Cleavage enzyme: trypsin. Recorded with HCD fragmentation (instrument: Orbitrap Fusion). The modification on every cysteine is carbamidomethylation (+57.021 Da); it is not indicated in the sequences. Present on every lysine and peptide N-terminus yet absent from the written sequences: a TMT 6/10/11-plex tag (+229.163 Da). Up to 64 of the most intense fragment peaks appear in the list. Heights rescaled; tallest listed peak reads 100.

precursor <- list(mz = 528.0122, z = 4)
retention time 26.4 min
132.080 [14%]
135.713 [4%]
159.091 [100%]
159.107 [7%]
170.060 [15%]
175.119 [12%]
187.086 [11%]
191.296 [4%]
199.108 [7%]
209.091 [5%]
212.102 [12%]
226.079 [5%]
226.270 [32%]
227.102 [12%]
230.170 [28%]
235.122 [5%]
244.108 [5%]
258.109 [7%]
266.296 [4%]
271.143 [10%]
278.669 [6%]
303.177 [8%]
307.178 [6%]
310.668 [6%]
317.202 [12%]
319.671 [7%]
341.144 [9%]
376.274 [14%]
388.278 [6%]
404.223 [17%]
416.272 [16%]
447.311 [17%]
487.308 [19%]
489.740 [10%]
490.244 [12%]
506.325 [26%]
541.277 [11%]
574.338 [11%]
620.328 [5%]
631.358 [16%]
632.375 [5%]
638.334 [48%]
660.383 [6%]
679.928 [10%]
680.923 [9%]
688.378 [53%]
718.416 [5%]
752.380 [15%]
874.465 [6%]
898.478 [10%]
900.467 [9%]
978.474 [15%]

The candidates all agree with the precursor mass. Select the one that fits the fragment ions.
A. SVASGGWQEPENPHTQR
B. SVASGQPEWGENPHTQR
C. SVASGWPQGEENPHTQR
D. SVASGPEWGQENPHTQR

A, which is SVASGGWQEPENPHTQR. Matches among the b and y ions: 17 for A, 13 for B, 13 for C and 13 for D.

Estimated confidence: 99%
Interpreted peaks:
immonium W	159.09
y1+	175.12
internal-EP-CO	199.11
internal-EP-H2O	209.09
internal-NP	212.10
internal-EP	227.10
cleaved tag	230.17
internal-GW	244.11
internal-QE	258.11
y4++	271.14
y2+	303.18
y5-H2O++	310.67
b1+	317.20
y5++	319.67
internal-PEN	341.14
a2+	388.28
y3+	404.22
b2+	416.27
b3+	487.31
y8++	489.74
y8++ isotope	490.24
y4+	541.28
b4+	574.34
y5-H2O+	620.33
b5+	631.36
y5+	638.33
a6+	660.38
b6+	688.38
y6+	752.38
b7+	874.47
y8+	978.47